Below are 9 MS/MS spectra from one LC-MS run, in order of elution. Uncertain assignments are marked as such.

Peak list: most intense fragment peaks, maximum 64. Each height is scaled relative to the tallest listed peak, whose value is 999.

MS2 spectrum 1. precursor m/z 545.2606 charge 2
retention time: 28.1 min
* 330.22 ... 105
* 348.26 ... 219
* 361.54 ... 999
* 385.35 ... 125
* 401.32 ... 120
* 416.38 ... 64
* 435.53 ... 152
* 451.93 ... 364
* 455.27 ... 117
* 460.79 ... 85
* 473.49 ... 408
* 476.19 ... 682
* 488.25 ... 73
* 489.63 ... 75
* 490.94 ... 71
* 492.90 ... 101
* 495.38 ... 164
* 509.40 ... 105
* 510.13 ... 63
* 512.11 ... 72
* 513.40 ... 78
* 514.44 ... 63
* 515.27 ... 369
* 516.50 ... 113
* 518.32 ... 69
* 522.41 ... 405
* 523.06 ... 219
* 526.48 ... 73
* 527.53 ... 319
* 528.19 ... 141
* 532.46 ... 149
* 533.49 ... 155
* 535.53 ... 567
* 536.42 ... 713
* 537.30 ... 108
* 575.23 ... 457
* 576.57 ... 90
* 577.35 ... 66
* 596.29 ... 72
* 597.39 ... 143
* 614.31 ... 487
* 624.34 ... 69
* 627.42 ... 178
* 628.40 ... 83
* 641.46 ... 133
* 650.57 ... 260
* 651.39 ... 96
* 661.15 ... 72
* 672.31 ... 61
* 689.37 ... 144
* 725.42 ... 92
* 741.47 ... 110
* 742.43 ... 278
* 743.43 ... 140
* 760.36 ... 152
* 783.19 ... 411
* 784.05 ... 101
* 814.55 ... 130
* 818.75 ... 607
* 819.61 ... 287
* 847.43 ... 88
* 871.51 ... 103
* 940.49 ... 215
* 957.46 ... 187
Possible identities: {"SEIANVQSGAN": 0.99}
Calculated monoisotopic mass: 1088.5098 Da
Explained intensity: 35%
Order not shown by the fragments: S1-I3, S8-A10
What each peak is: 330.22 (b3) | 348.26 (y4) | 401.32 (b4) | 476.19 (y5) | 515.27 (b5) | 536.42 (parent-H2O²⁺) | 575.23 (y6) | 596.29 (b6-H2O) | 614.31 (b6) | 672.31 (y7-NH3) | 689.37 (y7) | 725.42 (b7-NH3) | 742.43 (b7) | 743.43 (b7 iso1) | 760.36 (y8) | 940.49 (b10-NH3) | 957.46 (b10)

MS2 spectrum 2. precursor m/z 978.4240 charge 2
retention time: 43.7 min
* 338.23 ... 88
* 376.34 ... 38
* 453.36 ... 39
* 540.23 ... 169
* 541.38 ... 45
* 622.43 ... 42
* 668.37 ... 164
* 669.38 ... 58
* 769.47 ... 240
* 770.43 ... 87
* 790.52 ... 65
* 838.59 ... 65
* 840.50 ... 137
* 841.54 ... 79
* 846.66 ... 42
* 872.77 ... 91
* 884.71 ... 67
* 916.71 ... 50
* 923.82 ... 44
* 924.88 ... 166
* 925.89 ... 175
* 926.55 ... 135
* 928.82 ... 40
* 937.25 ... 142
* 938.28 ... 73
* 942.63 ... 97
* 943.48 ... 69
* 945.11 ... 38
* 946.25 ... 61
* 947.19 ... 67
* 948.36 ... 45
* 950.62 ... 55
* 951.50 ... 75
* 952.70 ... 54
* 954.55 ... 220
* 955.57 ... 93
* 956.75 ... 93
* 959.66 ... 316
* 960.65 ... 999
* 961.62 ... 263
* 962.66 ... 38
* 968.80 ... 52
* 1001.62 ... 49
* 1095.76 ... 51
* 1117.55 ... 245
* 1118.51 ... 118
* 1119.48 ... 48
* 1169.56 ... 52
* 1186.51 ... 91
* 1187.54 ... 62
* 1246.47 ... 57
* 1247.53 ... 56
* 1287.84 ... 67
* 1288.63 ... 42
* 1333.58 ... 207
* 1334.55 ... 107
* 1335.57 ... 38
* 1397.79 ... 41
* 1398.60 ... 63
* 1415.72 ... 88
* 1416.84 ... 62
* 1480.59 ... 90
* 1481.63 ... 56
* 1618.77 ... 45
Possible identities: {"FVEVM[Oxidation]SEYNATQSDYR via the M+1 peak": 0.65, "FVEVM[Oxidation]SEYN[Deamidated]ATQSDYR": 0.15}
The extra dalton could be deamidation or an isotope peak.
What each peak is, taking the likeliest candidate: 338.23 (y2) | 376.34 (b3) | 453.36 (y3) | 540.23 (y4) | 541.38 (y4 iso1) | 622.43 (b5) | 668.37 (y5) | 669.38 (y5 iso1) | 769.47 (y6) | 770.43 (y6 iso1) | 790.52 (y13²⁺) | 838.59 (b7) | 840.50 (y7) | 841.54 (y7 iso1) | 954.55 (y8) | 955.57 (y8 iso1) | 1001.62 (b8) | 1117.55 (y9) | 1118.51 (y9 iso1) | 1169.56 (b10-NH3) | 1186.51 (b10) | 1187.54 (b10 iso1) | 1246.47 (y10) | 1247.53 (y10 iso1) | 1333.58 (y11) | 1334.55 (y11 iso1) | 1397.79 (b12-H2O) | 1398.60 (b12-NH3) | 1415.72 (b12) | 1416.84 (b12 iso1) | 1480.59 (y12) | 1481.63 (y12 iso1)

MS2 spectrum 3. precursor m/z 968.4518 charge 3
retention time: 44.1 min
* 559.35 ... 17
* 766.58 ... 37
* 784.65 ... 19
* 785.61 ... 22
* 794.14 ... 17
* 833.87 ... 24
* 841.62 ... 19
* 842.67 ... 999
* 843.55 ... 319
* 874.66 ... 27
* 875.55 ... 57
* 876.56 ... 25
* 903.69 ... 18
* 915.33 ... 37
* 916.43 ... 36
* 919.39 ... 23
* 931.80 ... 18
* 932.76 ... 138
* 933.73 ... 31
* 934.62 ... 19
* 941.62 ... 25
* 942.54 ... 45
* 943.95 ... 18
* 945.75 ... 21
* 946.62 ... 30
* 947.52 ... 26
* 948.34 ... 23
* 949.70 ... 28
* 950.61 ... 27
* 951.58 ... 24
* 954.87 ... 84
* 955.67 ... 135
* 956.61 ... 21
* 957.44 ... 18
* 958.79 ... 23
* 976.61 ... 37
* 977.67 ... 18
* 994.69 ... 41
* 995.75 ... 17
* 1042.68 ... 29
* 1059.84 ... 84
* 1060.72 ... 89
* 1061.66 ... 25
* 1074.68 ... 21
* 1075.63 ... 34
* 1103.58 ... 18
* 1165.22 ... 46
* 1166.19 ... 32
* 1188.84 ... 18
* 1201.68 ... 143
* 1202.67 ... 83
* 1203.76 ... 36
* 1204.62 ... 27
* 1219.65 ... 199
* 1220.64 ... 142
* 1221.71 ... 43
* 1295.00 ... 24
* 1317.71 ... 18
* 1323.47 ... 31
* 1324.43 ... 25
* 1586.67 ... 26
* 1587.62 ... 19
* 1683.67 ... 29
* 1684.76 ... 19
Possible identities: {"EQSTKPIPLPQPPPC[Carbamidomethyl]EGDNDEEEPAK via the M+1 peak": 0.65, "EQSTKPIPLPQPPPC[Carbamidomethyl]EGDN[Deamidated]DEEEPAK": 0.10, "EQSTKPIPLPQ[Deamidated]PPPC[Carbamidomethyl]EGDNDEEEPAK": 0.10}
The extra dalton could be deamidation or an isotope peak.
What each peak is, taking the likeliest candidate: 842.67 (y15²⁺) | 954.87 (y17²⁺) | 976.61 (b9-H2O) | 977.67 (b9-H2O iso1) | 994.69 (b9) | 995.75 (b9 iso1) | 1059.84 (y19²⁺) | 1165.22 (y21²⁺) | 1201.68 (b11-H2O) | 1219.65 (b11) | 1220.64 (b11 iso1) | 1323.47 (y24²⁺) | 1586.67 (y14) | 1587.62 (y14 iso1) | 1683.67 (y15) | 1684.76 (y15 iso1)

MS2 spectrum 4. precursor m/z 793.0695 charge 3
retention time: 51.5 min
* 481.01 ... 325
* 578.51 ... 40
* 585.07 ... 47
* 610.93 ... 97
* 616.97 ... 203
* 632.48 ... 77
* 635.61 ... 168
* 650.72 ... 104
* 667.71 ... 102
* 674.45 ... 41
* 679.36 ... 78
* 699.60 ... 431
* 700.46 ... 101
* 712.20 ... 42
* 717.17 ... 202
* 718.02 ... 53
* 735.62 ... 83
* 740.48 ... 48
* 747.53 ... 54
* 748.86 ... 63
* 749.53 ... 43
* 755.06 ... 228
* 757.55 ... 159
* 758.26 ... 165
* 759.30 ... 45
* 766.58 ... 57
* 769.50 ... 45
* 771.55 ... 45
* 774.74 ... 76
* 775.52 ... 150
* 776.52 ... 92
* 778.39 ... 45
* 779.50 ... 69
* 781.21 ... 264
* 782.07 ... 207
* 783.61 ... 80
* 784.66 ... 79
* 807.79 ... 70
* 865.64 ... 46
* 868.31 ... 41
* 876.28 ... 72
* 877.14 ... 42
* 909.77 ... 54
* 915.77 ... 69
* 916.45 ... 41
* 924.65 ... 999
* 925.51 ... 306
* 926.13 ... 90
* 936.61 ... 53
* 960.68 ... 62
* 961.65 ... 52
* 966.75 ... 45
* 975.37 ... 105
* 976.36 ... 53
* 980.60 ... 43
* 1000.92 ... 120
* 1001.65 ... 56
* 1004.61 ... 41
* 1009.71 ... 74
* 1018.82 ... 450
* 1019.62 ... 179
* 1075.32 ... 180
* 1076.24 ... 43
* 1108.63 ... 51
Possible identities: {"DLLSTPHTN[Deamidated]GAPPDSGFLRPQR": 0.85}
Calculated monoisotopic mass: 2376.1822 Da
Explained intensity: 49%
Order not shown by the fragments: P6-N9, G10-A11, P12-D14, S15-G16, F17-R22
What each peak is: 481.01 (y8²⁺) | 616.97 (y17³⁺) | 635.61 (y11²⁺) | 650.72 (y18³⁺) | 699.60 (y13²⁺) | 717.17 (y20³⁺) | 755.06 (y21³⁺) | 781.21 (b16²⁺) | 924.65 (y17²⁺) | 960.68 (y8) | 975.37 (y18²⁺) | 1018.82 (y19²⁺) | 1075.32 (y20²⁺ or y9) | 1108.63 (b11)

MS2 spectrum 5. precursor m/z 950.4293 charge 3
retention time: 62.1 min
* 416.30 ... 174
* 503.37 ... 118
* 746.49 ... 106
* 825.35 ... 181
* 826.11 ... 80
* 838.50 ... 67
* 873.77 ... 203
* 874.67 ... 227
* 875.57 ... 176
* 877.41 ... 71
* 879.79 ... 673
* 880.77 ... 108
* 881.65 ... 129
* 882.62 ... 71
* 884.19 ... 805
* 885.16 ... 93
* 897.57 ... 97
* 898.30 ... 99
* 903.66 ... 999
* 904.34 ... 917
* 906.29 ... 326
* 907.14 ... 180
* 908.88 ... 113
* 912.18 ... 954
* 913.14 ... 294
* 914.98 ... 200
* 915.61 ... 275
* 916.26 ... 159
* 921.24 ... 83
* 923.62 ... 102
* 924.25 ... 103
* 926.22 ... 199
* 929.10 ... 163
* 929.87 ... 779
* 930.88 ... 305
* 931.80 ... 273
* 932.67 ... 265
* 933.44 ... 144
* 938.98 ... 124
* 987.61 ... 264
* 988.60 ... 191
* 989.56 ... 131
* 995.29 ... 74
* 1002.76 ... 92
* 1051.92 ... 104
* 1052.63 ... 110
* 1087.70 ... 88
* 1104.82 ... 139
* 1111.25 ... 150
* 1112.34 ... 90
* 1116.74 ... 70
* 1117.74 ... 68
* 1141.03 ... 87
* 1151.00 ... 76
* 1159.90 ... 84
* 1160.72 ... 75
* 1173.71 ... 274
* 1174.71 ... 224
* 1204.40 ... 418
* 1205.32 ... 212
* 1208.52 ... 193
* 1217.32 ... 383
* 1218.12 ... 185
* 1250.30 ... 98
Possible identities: {"DPHAEEFEDKEWTFVIENESPSGR via the M+1 peak": 0.90}
Calculated monoisotopic mass: 2847.2624 Da
Explained intensity: 23%
Order not shown by the fragments: A4-F14, V15-I16, N18-E19, P21-R24
What each peak is: 416.30 (y4) | 503.37 (y5) | 746.49 (y7) | 879.79 (y22³⁺) | 912.18 (y23³⁺) | 987.61 (b16²⁺) | 1051.92 (b17²⁺) | 1087.70 (y10) | 1173.71 (b19²⁺) | 1217.32 (b20²⁺) | 1250.30 (y21²⁺)

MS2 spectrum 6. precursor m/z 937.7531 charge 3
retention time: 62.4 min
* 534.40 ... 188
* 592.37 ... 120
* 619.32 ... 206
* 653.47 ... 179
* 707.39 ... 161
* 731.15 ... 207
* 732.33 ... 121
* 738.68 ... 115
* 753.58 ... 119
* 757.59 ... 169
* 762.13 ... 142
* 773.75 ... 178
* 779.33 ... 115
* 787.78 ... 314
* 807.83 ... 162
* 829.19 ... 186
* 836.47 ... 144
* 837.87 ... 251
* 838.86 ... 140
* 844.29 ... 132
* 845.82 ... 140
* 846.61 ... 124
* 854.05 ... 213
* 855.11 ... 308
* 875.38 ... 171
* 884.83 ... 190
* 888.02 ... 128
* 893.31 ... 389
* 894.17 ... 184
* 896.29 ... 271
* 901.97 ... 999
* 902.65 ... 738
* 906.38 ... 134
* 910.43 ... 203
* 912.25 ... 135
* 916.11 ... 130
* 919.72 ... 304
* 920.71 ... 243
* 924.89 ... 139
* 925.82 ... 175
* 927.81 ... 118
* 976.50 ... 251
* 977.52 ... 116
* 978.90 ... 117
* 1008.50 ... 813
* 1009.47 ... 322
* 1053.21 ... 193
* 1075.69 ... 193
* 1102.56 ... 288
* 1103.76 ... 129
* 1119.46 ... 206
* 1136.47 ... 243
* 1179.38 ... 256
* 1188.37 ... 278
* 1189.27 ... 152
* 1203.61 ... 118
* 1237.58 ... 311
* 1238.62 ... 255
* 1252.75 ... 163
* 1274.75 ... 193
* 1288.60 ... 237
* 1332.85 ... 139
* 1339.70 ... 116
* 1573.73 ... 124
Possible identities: {"VVNNDHFLYWGDITQN[Deamidated]GEDGVEC[Carbamidomethyl]K via the M+1 peak": 0.90}
Calculated monoisotopic mass: 2809.2290 Da
Explained intensity: 50%
Order not shown by the fragments: V1-Y9, G11-D12, G20-V21
What each peak is: 592.37 (y5) | 619.32 (y11²⁺) | 707.39 (y6) | 731.15 (b12²⁺) | 762.13 (y14²⁺) | 787.78 (b13²⁺) | 836.47 (y7) | 837.87 (b14²⁺) | 855.11 (y15²⁺) | 875.38 (y8-H2O) | 893.31 (y8) | 894.17 (y8 iso1) | 901.97 (b15²⁺) | 1008.50 (y9) | 1009.47 (y9 iso1) | 1102.56 (b9) | 1119.46 (y10-NH3) | 1136.47 (y10) | 1188.37 (b21²⁺) | 1237.58 (y11) | 1238.62 (y11 iso1) | 1252.75 (b22²⁺) | 1288.60 (b10) | 1332.85 (b23²⁺) | 1573.73 (b13)

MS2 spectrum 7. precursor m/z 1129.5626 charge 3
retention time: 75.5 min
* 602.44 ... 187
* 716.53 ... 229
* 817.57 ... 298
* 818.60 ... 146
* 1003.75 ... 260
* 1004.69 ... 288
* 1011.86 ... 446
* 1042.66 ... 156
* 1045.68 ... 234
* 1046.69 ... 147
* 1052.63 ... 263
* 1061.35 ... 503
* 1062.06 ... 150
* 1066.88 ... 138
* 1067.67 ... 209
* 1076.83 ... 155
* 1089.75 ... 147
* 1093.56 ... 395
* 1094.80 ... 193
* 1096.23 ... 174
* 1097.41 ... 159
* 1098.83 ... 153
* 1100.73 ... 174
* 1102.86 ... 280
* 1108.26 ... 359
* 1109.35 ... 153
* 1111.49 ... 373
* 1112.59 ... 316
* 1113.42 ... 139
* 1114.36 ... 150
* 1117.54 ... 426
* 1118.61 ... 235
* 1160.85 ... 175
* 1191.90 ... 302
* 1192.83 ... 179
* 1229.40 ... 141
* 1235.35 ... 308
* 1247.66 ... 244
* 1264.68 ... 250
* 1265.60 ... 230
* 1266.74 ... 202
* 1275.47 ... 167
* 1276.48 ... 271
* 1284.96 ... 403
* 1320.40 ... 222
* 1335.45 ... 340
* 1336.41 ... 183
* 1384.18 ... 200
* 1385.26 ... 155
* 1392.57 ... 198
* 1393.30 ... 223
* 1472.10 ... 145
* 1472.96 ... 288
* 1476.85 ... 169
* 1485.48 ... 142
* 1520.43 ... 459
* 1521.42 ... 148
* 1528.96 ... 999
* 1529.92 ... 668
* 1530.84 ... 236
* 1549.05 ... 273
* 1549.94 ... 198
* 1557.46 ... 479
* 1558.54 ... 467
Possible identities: {"LEWIQAHVQC[Carbamidomethyl]EGLSEQLVFNSVTNC[Carbamidomethyl]LGPR via the M+2 peak": 0.65, "LEWIQAHVQ[Deamidated]C[Carbamidomethyl]EGLSEQLVFNSVTNC[Carbamidomethyl]LGPR via the M+1 peak": 0.10, "LEWIQ[Deamidated]AHVQC[Carbamidomethyl]EGLSEQLVFNSVTNC[Carbamidomethyl]LGPR via the M+1 peak": 0.10}
The extra dalton could be deamidation or an isotope peak.
What each peak is, taking the likeliest candidate: 602.44 (y5) | 716.53 (y6) | 817.57 (y7) | 818.60 (y7 iso1) | 1003.75 (y9) | 1011.86 (b17²⁺) | 1061.35 (b18²⁺) | 1117.54 (y10) | 1118.61 (y10 iso1) | 1191.90 (b20²⁺) | 1235.35 (b21²⁺) | 1247.66 (b10-H2O or y11-NH3) | 1264.68 (y11) | 1284.96 (b22²⁺) | 1335.45 (b23²⁺) | 1392.57 (b24²⁺) | 1476.85 (y13) | 1528.96 (b26²⁺) | 1557.46 (b27²⁺)

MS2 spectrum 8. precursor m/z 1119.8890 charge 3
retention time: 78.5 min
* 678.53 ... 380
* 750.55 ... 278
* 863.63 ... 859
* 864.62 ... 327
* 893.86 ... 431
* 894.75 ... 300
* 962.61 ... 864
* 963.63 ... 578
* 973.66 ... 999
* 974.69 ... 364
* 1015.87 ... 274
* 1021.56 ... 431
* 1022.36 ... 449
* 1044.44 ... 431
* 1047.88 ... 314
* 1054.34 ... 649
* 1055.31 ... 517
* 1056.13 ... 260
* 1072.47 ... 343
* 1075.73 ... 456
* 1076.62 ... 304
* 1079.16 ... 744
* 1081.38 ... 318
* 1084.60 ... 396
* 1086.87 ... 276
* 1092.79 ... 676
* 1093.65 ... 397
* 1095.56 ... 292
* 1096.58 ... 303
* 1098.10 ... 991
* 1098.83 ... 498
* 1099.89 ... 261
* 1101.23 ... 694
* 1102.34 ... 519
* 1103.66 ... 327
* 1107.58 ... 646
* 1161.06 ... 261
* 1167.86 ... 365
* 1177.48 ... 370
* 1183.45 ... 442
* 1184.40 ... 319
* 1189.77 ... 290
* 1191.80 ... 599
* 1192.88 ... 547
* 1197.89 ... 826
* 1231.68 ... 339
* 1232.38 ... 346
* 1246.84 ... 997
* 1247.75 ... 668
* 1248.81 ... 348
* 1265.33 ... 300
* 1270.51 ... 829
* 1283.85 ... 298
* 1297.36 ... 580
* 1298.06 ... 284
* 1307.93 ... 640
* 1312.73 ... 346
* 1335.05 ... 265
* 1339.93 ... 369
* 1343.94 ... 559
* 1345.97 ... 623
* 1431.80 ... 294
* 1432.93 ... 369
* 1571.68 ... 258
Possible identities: {"SKPTDIFAIGFEEM[Oxidation]VELN[Deamidated]AGNIVNASTTNQK via the M+2 peak": 0.25, "SKPTDIFAIGFEEM[Oxidation]VELNAGN[Deamidated]IVNASTTNQK via the M+2 peak": 0.20, "SKPTDIFAIGFEEM[Oxidation]VELNAGNIVN[Deamidated]ASTTNQK via the M+2 peak": 0.15, "SKPTDIFAIGFEEM[Oxidation]VELNAGNIVNASTTN[Deamidated]QK via the M+2 peak": 0.15}
What each peak is, taking the likeliest candidate: 678.53 (y6) | 863.63 (y8) | 864.62 (y8 iso1) | 962.61 (y9) | 963.63 (y9 iso1) | 973.66 (b9) | 974.69 (b9 iso1) | 1075.73 (y10) | 1076.62 (y10 iso1) | 1189.77 (y11) | 1197.89 (b22²⁺) | 1246.84 (y12) | 1247.75 (y12 iso1) | 1339.93 (b25²⁺) | 1432.93 (y14)

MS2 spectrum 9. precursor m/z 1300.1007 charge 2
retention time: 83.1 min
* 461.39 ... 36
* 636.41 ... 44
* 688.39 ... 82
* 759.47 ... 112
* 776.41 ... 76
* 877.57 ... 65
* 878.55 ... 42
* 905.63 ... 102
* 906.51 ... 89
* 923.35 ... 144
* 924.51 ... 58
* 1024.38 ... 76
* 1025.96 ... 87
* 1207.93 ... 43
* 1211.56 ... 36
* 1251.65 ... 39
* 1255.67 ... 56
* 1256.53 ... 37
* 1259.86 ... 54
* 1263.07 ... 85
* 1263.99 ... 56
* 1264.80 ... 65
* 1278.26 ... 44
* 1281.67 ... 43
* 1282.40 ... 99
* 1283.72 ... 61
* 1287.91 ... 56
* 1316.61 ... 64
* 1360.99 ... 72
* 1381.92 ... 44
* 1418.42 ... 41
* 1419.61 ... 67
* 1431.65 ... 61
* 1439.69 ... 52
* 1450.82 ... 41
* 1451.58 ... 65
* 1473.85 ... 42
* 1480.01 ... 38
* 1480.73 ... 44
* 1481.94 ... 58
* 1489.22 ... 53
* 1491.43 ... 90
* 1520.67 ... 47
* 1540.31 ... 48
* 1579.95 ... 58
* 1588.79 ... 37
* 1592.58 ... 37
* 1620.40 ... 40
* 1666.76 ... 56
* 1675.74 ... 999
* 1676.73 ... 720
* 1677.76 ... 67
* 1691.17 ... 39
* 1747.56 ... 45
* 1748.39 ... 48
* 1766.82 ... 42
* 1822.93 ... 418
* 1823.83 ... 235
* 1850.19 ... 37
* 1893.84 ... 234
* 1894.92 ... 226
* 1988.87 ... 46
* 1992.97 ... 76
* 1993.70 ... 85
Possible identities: {"QSYVQVAFPFDEYFQIEC[Carbamidomethyl]EAK via the M+1 peak": 0.99}
Calculated monoisotopic mass: 2597.1784 Da
Explained intensity: 64%
Order not shown by the fragments: Q1-Q5, P9-F10, E12-Y13, Q15-I16, E17-K21
What each peak is: 461.39 (b4-NH3) | 636.41 (y5) | 688.39 (b6-NH3) | 759.47 (b7-NH3) | 776.41 (b7) | 877.57 (y7) | 878.55 (y7 iso1) | 905.63 (b8-H2O) | 923.35 (b8) | 924.51 (b8 iso1) | 1024.38 (y8) | 1264.80 (b11-H2O) | 1282.40 (b11) | 1316.61 (y10) | 1431.65 (y11) | 1675.74 (y13) | 1676.73 (y13 iso1) | 1822.93 (y14) | 1823.83 (y14 iso1) | 1893.84 (y15) | 1894.92 (y15 iso1) | 1992.97 (y16)

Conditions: Species: Mus musculus. Conditions of this sample: run type: fraction series; material: brain; extract: whole proteome, in-gel tryptic digest; fraction: 3. The protease here was trypsin. Run on LTQ Orbitrap, fragmented with CID. The fragment scans are low resolution (about ±0.5 m/z).